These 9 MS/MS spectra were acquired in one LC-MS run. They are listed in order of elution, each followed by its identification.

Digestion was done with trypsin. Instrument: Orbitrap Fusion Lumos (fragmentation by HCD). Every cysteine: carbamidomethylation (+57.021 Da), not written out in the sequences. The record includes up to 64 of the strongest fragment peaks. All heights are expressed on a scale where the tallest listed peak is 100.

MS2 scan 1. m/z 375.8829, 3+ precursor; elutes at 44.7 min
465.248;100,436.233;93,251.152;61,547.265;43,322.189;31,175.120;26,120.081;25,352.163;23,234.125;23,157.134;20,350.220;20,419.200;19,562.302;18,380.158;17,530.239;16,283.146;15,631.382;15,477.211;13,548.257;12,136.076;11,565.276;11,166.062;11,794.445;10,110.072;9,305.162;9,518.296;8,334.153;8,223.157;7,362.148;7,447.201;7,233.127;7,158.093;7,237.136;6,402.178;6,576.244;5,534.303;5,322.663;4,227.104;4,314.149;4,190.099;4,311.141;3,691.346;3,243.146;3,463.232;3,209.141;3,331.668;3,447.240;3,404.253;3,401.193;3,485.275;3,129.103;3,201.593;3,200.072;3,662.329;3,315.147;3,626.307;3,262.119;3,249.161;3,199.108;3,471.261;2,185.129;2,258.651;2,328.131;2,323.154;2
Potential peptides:
  AIFYINKEK 90%
Intensity explained: 12%; Bonds covered: 5 of 8; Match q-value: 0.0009
Matched peaks:
  120.081 immonium F
  129.103 y1-H2O
  136.076 immonium Y
  157.134 a2
  185.129 b2
  404.253 y3
  471.261 y7²⁺
  518.296 y4
  631.382 y5
  794.445 y6
Another precursor seems to contribute: LHVDPENFR, charge 3, m/z 376.19; its peaks: y1 175.120, b2 251.152, y2 322.189, b3 350.220, y3 436.233, b4 465.248, b5 562.302, y4 565.276, y5 662.329, b6 691.346

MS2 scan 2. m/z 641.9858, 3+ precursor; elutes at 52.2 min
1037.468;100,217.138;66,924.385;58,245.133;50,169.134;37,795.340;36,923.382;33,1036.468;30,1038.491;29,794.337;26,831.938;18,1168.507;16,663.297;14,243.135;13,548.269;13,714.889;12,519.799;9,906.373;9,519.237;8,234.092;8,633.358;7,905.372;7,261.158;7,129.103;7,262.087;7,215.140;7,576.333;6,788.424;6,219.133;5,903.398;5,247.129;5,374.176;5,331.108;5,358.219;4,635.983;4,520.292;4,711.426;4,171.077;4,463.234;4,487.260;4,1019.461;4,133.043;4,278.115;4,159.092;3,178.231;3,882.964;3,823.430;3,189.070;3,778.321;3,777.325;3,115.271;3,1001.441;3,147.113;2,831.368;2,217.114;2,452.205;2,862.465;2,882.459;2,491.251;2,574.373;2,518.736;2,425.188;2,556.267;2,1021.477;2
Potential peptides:
  CTSFYNLPTEHASLRK 90%
Intensity explained: 13%; Bonds covered: 9 of 15; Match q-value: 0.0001
Matched peaks:
  129.103 y1-H2O
  133.043 a1
  147.113 y1
  234.092 a2
  262.087 b2
  331.108 b3-H2O
  574.373 y5
  576.333 y10²⁺
  633.358 y11²⁺
  635.983 precursor-H2O³⁺
  711.426 y6
  714.889 y12²⁺
  788.424 y13²⁺
  823.430 y7-NH3
  831.938 y14²⁺
  882.459 y15²⁺
  882.964 y15²⁺ isotope

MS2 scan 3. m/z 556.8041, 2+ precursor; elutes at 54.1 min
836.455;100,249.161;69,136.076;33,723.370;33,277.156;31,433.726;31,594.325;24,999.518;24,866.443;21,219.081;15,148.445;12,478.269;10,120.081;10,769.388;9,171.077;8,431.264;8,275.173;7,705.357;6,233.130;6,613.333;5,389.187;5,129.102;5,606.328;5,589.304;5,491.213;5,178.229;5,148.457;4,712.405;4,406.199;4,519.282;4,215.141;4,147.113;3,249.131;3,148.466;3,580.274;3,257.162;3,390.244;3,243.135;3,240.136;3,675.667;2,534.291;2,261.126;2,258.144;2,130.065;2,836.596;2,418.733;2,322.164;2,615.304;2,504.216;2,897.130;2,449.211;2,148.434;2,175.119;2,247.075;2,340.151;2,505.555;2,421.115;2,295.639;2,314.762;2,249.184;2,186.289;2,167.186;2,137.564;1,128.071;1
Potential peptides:
  LYLEYGVQK 99%
Intensity explained: 63%; Bonds covered: 7 of 8; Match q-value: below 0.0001
Matched peaks:
  129.102 y1-H2O
  136.076 immonium Y
  147.113 y1
  215.141 internal LE-CO
  243.135 internal LE
  249.161 a2
  257.162 y2-H2O
  258.144 y2-NH3
  275.173 y2
  277.156 b2
  390.244 b3
  406.199 internal YLE
  418.733 y7²⁺
  431.264 y4
  519.282 b4
  594.325 y5
  705.357 y6-H2O
  723.370 y6
  836.455 y7
  999.518 y8

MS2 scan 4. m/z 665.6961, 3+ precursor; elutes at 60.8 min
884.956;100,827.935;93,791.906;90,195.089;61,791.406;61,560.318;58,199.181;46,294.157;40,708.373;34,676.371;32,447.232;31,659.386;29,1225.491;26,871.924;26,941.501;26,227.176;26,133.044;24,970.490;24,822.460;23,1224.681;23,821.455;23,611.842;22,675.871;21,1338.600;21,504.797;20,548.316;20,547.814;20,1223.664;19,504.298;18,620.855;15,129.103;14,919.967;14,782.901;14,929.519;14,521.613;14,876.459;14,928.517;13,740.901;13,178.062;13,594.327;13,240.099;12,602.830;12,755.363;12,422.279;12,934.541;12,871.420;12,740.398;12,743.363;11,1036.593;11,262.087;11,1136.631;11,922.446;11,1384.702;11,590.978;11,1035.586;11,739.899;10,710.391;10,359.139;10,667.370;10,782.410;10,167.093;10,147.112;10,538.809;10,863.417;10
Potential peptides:
  ILNPLDREEQQVHYLK 90%
Intensity explained: 27%; Bonds covered: 6 of 15; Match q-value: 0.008
Matched peaks:
  129.103 y1-H2O
  147.112 y1
  199.181 a2
  227.176 b2
  560.318 y4
  659.386 y5
  827.935 y13²⁺
  884.956 y14²⁺
  941.501 y15²⁺

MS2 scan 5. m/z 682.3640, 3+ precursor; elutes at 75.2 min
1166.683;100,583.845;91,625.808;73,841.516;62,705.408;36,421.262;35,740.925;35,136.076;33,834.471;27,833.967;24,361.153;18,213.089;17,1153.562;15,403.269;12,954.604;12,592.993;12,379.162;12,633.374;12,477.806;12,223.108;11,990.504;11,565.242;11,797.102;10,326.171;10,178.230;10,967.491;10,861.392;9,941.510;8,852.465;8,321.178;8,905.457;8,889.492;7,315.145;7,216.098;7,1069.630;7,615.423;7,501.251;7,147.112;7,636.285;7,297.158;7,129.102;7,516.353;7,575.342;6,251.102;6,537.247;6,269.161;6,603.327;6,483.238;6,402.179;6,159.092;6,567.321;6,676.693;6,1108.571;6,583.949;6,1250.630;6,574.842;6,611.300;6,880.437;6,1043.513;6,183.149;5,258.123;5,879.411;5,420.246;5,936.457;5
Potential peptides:
  YSQWAGSVPDLPEVIKQK 99%
Intensity explained: 74%; Bonds covered: 14 of 17; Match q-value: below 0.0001
Matched peaks:
  129.102 y1-H2O
  136.076 immonium Y
  147.112 y1
  159.092 immonium W
  213.089 internal PD
  216.098 internal SQ
  223.108 a2
  251.102 b2
  258.123 internal WA
  315.145 internal QW
  326.171 internal PDL
  361.153 b3-H2O
  379.162 b3
  402.179 internal SQW
  403.269 y3
  421.262 y7²⁺
  477.806 y8²⁺
  516.353 y4
  537.247 a4
  565.242 b4
  574.842 y10-H2O²⁺
  575.342 y10-H2O²⁺ isotope
  583.845 y10²⁺
  615.423 y5
  633.374 y11²⁺
  636.285 b5
  676.693 precursor-NH3³⁺
  705.408 y13²⁺
  740.925 y14²⁺
  833.967 y15²⁺
  834.471 y15²⁺ isotope
  841.516 y7
  861.392 b8-H2O
  879.411 b8
  889.492 y16-NH3²⁺
  941.510 y17²⁺
  954.604 y8
  1069.630 y9
  1166.683 y10

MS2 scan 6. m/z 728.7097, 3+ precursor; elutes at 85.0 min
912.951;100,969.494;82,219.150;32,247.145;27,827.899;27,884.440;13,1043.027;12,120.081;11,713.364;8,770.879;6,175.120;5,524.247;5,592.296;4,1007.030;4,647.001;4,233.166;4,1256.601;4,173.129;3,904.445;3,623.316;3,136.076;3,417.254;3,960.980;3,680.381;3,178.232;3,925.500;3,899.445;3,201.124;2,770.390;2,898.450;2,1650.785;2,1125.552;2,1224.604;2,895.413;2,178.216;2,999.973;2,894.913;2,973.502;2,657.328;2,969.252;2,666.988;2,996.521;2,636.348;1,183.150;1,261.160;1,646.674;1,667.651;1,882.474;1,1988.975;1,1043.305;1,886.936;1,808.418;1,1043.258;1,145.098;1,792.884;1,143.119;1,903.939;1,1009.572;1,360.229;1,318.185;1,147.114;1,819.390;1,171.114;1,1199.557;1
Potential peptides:
  VFIGINDLEREGAFVYADR 99%
Intensity explained: 84%; Bonds covered: 13 of 18; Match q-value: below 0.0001
Matched peaks:
  120.081 immonium F
  136.076 immonium Y
  143.119 internal IG-CO
  171.114 internal IG
  175.120 y1
  219.150 a2
  233.166 internal FI-CO
  247.145 b2
  261.160 internal FI
  318.185 internal FIG
  360.229 b3
  417.254 b4
  524.247 y4
  592.296 y10²⁺
  623.316 y5
  713.364 y12²⁺
  770.390 y6
  770.879 y13²⁺
  819.390 y14-NH3²⁺
  827.899 y14²⁺
  884.440 y15²⁺
  898.450 y8
  903.939 y16-H2O²⁺
  904.445 y16-NH3²⁺
  912.951 y16²⁺
  960.980 y17-NH3²⁺
  969.494 y17²⁺
  1043.027 y18²⁺

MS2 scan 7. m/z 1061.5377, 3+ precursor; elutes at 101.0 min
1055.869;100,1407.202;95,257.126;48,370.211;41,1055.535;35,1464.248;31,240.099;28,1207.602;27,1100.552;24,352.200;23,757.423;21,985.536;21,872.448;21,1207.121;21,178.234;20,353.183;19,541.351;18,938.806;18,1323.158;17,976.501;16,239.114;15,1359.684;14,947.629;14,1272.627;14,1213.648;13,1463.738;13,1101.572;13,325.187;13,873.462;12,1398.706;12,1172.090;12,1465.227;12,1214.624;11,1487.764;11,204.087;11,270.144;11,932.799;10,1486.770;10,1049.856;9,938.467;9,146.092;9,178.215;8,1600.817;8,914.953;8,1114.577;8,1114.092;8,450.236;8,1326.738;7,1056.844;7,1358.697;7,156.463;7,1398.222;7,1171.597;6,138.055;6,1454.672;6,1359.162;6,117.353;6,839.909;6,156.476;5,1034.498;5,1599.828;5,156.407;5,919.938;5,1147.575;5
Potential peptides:
  QQLPATMADTFLEHLCLLDIDSEPVVAR 99%
Intensity explained: 73%; Bonds covered: 17 of 27; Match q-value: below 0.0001
Matched peaks:
  239.114 b2-H2O
  240.099 b2-NH3
  257.126 b2
  270.144 internal PAT
  352.200 b3-H2O
  353.183 b3-NH3
  370.211 b3
  450.236 b4-NH3
  541.351 y5
  757.423 y7
  839.909 b15-H2O²⁺
  872.448 y8
  919.938 b16-H2O²⁺
  938.467 y25³⁺
  938.806 y25³⁺ isotope
  985.536 y9
  1055.535 precursor-H2O³⁺
  1055.869 precursor-NH3³⁺
  1100.552 y10
  1114.092 y19²⁺
  1147.575 b20-NH3²⁺
  1171.597 y20²⁺
  1172.090 y20²⁺ isotope
  1207.121 y21²⁺
  1213.648 y11
  1272.627 y22²⁺
  1323.158 y23²⁺
  1326.738 y12
  1358.697 y24²⁺
  1398.706 y25-NH3²⁺
  1407.202 y25²⁺
  1463.738 y26²⁺
  1464.248 y26²⁺ isotope
  1486.770 y13
  1487.764 y13 isotope
  1599.828 y14

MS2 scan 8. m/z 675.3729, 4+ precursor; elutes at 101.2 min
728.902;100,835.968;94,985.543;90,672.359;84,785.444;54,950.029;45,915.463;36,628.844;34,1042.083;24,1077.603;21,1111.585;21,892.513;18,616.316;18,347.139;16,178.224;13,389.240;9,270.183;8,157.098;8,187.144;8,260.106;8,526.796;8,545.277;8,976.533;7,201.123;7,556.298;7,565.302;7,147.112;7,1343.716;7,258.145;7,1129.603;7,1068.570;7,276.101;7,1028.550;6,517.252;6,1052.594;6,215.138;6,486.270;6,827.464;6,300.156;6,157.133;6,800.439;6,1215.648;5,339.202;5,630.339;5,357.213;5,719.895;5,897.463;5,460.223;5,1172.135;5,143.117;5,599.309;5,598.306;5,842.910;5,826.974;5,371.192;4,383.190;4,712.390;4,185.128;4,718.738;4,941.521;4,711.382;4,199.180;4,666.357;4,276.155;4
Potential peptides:
  VGLSGMAIADITLLSGFHALRADLEK 99%
Intensity explained: 90%; Bonds covered: 17 of 25; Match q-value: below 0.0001
Matched peaks:
  147.112 y1
  157.098 b2
  157.133 internal AI-CO
  185.128 internal AI
  187.144 internal IT-CO
  201.123 internal LS
  215.138 internal IT
  258.145 y2-H2O
  260.106 internal GMA
  270.183 b3
  276.101 internal SGM
  276.155 y2
  300.156 internal IAD
  339.202 b4-H2O
  347.139 internal SGMA
  357.213 b4
  371.192 internal AIAD
  389.240 y3
  486.270 y13³⁺
  526.796 y9²⁺
  545.277 b6
  598.306 b7-H2O
  616.316 b7
  628.844 y11²⁺
  672.359 y12²⁺
  711.382 b8-H2O
  718.738 y20³⁺
  719.895 y13-H2O²⁺
  728.902 y13²⁺
  785.444 y14²⁺
  800.439 b9
  827.464 y7-NH3
  835.968 y15²⁺
  892.513 y16²⁺
  897.463 b10-H2O
  915.463 b10
  941.521 y17-NH3²⁺
  950.029 y17²⁺
  976.533 y18-H2O²⁺
  985.543 y18²⁺
  1028.550 b11
  1042.083 y19²⁺
  1052.594 y9
  1077.603 y20²⁺
  1111.585 b12-H2O
  1129.603 b12
  1343.716 y12

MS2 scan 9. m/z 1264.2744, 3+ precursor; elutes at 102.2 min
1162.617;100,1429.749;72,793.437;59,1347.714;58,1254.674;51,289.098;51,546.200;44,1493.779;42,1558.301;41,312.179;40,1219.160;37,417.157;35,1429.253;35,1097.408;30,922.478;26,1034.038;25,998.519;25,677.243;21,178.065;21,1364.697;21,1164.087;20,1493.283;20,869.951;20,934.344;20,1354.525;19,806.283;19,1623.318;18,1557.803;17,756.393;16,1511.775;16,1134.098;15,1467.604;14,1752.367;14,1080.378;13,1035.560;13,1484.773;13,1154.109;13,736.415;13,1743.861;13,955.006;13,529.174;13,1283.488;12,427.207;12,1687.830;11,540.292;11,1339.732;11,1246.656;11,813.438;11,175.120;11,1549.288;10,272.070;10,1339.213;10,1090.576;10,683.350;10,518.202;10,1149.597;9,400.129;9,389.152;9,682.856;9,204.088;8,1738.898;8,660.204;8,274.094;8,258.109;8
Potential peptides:
  CQQEMEQYWAIGSLASGINLFTNNLEGPVLDHR 99%
Intensity explained: 90%; Bonds covered: 27 of 32; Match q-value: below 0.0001
Matched peaks:
  175.120 y1
  258.109 internal QE
  272.070 b2-NH3
  289.098 b2
  312.179 y2
  389.152 internal QEM
  400.129 b3-NH3
  417.157 b3
  427.207 y3
  518.202 a4
  529.174 b4-NH3
  540.292 y4
  546.200 b4
  677.243 b5
  682.856 y12²⁺
  736.415 y6
  756.393 y13²⁺
  793.437 y7
  806.283 b6
  869.951 y15²⁺
  922.478 y8
  934.344 b7
  955.006 y17²⁺
  998.519 y18²⁺
  1034.038 y19²⁺
  1035.560 y9
  1080.378 b8-NH3
  1090.576 y20²⁺
  1097.408 b8
  1134.098 y21²⁺
  1149.597 y10
  1154.109 y22-NH3²⁺
  1162.617 y22²⁺
  1219.160 y23²⁺
  1254.674 y24²⁺
  1283.488 b9
  1339.213 y25-NH3²⁺
  1347.714 y25²⁺
  1354.525 b10
  1364.697 y12
  1429.253 y26²⁺
  1429.749 y26²⁺ isotope
  1467.604 b11
  1484.773 y27-NH3²⁺
  1493.283 y27²⁺
  1493.779 y27²⁺ isotope
  1511.775 y13
  1549.288 y28-NH3²⁺
  1557.803 y28²⁺
  1558.301 y28²⁺ isotope
  1623.318 y29²⁺
  1687.830 y30²⁺
  1738.898 y15